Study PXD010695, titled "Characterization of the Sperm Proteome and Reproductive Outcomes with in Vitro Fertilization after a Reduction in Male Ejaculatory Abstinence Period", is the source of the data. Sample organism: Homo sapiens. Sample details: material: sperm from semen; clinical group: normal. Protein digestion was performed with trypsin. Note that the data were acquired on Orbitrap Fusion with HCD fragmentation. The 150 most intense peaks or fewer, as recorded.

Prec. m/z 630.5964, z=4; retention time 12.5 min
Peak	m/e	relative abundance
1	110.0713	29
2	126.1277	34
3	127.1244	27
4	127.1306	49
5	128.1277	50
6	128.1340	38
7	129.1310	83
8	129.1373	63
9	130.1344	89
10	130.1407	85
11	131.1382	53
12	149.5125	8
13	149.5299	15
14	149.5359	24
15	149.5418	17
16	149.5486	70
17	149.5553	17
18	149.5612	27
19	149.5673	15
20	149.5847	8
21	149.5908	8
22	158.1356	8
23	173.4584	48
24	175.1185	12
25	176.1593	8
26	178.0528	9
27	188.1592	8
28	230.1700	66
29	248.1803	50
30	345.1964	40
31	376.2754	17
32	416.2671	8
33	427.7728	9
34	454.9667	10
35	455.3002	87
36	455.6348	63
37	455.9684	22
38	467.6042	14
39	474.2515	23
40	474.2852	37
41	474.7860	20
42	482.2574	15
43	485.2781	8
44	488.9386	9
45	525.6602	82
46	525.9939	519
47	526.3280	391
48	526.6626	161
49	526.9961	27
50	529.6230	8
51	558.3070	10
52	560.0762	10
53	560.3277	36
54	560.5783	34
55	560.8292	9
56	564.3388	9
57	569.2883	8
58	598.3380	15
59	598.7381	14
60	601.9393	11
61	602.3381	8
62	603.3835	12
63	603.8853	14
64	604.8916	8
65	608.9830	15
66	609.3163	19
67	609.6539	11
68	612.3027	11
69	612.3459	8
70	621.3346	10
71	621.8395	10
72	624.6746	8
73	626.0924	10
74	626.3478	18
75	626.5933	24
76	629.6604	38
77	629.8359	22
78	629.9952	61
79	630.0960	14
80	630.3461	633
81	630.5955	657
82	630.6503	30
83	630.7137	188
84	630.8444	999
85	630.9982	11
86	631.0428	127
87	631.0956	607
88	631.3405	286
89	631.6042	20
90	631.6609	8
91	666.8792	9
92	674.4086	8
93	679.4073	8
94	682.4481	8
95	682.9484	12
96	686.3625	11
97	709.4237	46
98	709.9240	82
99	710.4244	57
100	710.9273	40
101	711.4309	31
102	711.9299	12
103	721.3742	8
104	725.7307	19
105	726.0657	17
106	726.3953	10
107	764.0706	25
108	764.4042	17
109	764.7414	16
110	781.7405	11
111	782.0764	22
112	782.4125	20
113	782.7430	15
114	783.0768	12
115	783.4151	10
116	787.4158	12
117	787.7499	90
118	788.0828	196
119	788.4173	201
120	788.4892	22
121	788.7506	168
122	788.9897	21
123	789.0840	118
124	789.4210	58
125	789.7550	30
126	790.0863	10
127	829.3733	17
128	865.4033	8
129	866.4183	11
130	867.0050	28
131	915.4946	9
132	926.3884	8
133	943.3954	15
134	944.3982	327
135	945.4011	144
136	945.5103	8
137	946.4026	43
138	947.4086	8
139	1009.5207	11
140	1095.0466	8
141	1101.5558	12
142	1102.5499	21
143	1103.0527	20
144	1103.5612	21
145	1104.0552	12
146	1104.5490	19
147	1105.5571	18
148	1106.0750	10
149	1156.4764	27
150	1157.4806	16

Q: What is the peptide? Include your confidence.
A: [+229.1629]-DHSMEDPDK[+229.1629]K[+229.1629]GESK[+229.1629] 99%

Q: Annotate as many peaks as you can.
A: prec(4+) 13C 630.84; prec(4+) 630.60; prec(4+) 13C2 631.10; y(8)(3+) 525.99; y(8)(3+) 13C 526.33; b(6) 944.40; prec(4+) 13C3 631.34; y(8)(3+) 13C2 526.66; b(6) 13C 945.40; reporter ion 130.13; y(6)(3+) 455.30; reporter ion 130.14; reporter ion 129.13; cleaved tag 230.17; y(6)(3+) 13C 455.63; reporter ion 129.14; reporter ion 131.14; reporter ion 128.13; reporter ion 127.13; b(6) 13C2 946.40; b(1) 345.20; reporter ion 128.13; reporter ion 126.13; H immonium 110.07; b(8) 1156.48; y(8)(3+) 13C3 527.00; reporter ion 127.12; prec-NH3(4+) 13C 626.59; y(8)(2+) 788.49; y(6)(3+) 13C2 455.97; y(8)(2+) 13C 788.99; y(13)(3+) 725.73; prec-NH3(4+) 626.35; y(13)(3+) 13C 726.07; b(5) 829.37; y(1) 376.28; b(8) 13C 1157.48; b(2) 482.26; y(6)(2+) 13C 682.95; b(12)(3+) 686.36; prec-H2O(4+) 626.09; y(13)(3+) 13C2 726.40; y(9)(3+) 564.34; b(3) 569.29; y(6)(2+) 682.45; b(6) 13C3 947.41; b(6)-H2O 926.39